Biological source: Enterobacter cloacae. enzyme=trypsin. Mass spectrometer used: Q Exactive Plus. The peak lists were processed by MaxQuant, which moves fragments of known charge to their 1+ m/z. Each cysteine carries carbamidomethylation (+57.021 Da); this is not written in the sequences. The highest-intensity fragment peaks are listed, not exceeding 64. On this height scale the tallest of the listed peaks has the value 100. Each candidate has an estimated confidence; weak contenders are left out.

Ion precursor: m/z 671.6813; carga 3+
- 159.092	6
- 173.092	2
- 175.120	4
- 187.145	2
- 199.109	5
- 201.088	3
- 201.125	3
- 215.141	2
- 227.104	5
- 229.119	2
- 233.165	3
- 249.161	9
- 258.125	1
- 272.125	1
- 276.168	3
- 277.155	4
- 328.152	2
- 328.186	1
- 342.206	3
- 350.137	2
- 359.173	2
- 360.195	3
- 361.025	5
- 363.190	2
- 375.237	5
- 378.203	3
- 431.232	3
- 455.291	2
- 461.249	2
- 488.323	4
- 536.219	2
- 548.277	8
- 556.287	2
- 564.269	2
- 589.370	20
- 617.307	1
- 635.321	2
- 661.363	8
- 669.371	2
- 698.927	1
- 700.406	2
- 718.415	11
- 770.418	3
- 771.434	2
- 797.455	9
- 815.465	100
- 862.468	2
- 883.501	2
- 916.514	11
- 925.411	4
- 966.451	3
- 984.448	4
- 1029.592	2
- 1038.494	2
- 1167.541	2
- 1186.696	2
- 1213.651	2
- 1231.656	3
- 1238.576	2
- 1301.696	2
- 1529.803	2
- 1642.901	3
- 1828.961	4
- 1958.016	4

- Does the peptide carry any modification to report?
  No reportable modification.

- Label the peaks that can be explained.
  815.465 -> y7, 589.370 -> y5, 916.514 -> y8, 718.415 -> y6, 797.455 -> y7-18, 249.161 -> a2, 159.092 -> W immonium, 227.104 -> int PE, 199.109 -> int TP, 375.237 -> y3, 277.155 -> b2, 175.120 -> y1, 984.448 -> b8, 488.323 -> y4, 1231.656 -> y11, 378.203 -> b3, 360.195 -> b3-18, 431.232 -> b4-18, 276.168 -> y2, 201.125 -> int VT, 328.152 -> int TPE, 635.321 -> b5, 1029.592 -> y9, 359.173 -> int TAW, 229.119 -> int DL, 700.406 -> y6-18, 536.219 -> int WFSD, 215.141 -> int LT, 173.092 -> int TA, 1213.651 -> y11-18, 187.145 -> int LT-28, 350.137 -> int FSD, 617.307 -> b5-18, 258.125 -> int AW

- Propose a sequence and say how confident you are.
  LYTAWFSDLTPETLVTR
Certainty: 99%

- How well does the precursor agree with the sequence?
  Using the theoretical m/z of 671.6824, one obtains an error of -1.7 ppm.